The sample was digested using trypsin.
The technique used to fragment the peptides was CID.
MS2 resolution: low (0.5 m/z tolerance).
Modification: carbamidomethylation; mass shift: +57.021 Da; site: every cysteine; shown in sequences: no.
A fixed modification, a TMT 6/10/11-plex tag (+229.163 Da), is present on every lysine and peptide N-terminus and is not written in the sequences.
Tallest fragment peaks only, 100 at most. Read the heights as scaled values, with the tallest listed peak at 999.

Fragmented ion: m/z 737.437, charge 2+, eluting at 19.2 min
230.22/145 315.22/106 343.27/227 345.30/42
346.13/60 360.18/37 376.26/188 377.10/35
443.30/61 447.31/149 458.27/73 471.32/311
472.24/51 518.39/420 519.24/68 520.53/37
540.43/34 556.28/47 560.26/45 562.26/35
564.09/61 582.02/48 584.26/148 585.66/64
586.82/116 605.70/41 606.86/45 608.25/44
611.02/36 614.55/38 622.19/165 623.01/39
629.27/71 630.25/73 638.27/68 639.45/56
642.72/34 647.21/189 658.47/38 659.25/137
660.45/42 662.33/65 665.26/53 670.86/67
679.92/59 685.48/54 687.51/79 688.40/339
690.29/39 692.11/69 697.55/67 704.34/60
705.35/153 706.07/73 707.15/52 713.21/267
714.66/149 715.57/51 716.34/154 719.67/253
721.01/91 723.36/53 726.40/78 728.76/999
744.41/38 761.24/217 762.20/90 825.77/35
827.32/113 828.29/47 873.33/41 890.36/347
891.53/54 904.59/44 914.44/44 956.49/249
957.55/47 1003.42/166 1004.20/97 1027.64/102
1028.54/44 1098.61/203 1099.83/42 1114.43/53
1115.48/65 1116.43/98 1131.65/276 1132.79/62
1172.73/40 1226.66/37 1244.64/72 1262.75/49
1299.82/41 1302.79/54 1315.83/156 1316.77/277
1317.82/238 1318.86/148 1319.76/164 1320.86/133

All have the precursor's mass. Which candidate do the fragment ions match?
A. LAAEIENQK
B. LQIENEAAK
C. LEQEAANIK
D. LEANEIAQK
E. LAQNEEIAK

LQIENEAAK, choice B. b and y ions that find a matching peak: 5 for A, 16 for B, 5 for C, 6 for D and 9 for E.

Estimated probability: 0.99
Assignments: {"728.76": "precursor-H2O²⁺", "518.39": "y3", "890.36": "y6", "471.32": "b2", "1131.65": "y8", "713.21": "b4", "956.49": "b6", "343.27": "b1", "761.24": "y5", "1098.61": "b8", "647.21": "y4", "376.26": "y1", "1003.42": "y7", "447.31": "y2", "584.26": "b3", "827.32": "b5", "315.22": "a1", "1027.64": "b7", "762.20": "y5 iso1", "630.25": "y4-NH3", "629.27": "y4-H2O", "519.24": "y3 iso1", "1132.79": "y8 iso1", "443.30": "a2", "891.53": "y6 iso1", "472.24": "b2 iso1", "556.28": "a3", "828.29": "b5 iso1", "957.55": "b6 iso1", "1028.54": "b7 iso1", "873.33": "y6-NH3", "744.41": "y5-NH3", "377.10": "y1 iso1"}